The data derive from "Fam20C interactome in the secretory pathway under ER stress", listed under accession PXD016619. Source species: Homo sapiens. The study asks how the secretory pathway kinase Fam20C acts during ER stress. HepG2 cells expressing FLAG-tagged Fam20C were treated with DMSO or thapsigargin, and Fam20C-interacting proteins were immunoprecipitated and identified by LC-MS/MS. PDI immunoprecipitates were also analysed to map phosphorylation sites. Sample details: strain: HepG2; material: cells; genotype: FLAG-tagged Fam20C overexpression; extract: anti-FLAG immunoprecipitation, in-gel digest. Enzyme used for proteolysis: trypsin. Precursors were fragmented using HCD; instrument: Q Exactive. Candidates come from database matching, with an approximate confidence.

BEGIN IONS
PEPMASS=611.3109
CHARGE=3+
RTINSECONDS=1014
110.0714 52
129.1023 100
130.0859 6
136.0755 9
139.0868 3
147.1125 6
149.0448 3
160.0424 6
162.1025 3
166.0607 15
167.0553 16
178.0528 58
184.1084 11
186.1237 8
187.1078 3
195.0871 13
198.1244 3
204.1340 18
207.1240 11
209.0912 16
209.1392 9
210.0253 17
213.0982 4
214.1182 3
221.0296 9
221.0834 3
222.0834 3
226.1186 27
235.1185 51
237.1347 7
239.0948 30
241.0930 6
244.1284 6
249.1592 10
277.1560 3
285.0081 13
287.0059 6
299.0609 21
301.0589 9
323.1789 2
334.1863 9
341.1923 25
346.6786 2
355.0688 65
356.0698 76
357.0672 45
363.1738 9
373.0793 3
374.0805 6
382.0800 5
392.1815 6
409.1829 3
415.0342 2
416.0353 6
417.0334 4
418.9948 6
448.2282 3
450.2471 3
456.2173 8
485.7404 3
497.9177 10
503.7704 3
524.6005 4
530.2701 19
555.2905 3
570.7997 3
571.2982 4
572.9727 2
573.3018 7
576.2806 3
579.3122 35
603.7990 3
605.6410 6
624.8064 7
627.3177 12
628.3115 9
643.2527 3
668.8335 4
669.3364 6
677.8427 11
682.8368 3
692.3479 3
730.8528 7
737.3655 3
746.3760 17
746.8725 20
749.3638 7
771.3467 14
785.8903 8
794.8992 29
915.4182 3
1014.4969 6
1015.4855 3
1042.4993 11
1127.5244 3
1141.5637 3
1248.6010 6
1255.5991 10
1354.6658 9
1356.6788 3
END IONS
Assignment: none found